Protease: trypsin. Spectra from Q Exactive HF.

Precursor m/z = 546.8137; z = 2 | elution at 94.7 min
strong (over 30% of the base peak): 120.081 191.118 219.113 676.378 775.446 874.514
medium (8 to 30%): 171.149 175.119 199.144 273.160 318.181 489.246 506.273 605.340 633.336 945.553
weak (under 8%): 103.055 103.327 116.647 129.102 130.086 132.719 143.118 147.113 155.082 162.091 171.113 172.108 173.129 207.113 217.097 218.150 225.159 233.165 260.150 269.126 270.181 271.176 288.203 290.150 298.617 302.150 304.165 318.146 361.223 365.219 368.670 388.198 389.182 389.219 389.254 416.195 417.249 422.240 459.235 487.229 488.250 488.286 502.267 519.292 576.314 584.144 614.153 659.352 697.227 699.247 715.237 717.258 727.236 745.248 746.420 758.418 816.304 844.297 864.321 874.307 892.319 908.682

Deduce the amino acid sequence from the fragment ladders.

Precursor: m/z 546.8137; charge: 2+; neutral mass: 1091.613 Da.

The y series goes from the C-terminus, and its starting value is water plus a proton (19.018):
y1 175.119: +156.101 = R
y2 288.203: +113.084 = L/I
y? 506.273: +218.070 = possibly A + M(+15.99), or M + S (order not shown)
y? 605.340: +99.067 = V
y? 676.378: +71.038 = A
y? 775.446: +99.068 = V
y? 874.514: +99.068 = V
y? 945.553: +71.039 = A
Difference between MH+ and the last y ion: 147.07 = F

b-ion ladder, read starting at the N-terminus, from a single proton (1.007):
b2 219.113: +218.106 = possibly A + F (order not shown)
b3 318.181: +99.068 = V
b4 417.249: +99.068 = V
b5 488.286: +71.037 = A

That gives FAVVAV[gap 218.070]LR; these steps do not settle the rest. Mass does not tell L from I, so L stands for either.

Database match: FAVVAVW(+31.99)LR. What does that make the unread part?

W(+31.99) accounts for the 218.070 gap (calc. 218.069).
Peptide mass: 1091.613 Da (calculated).

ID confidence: 90%
Fragment ions:
m/z 120.081: immonium F
m/z 143.118: internal AV-CO
m/z 171.113: internal AV
m/z 171.149: internal VV-CO
m/z 175.119: y1
m/z 191.118: a2
m/z 199.144: internal VV
m/z 219.113: b2
m/z 270.181: internal AVV
m/z 271.176: y2-NH3
m/z 288.203: y2
m/z 290.150: internal VW(+31.99)-CO
m/z 318.146: internal VW(+31.99)
m/z 318.181: b3
m/z 389.182: internal AVW(+31.99)
m/z 389.254: a4
m/z 417.249: b4
m/z 488.250: internal VAVW(+31.99)
m/z 488.286: b5
m/z 489.246: y3-NH3
m/z 502.267: internal AVW(+31.99)L
m/z 506.273: y3
m/z 605.340: y4
m/z 659.352: y5-NH3
m/z 676.378: y5
m/z 758.418: y6-NH3
m/z 775.446: y6
m/z 874.514: y7
m/z 945.553: y8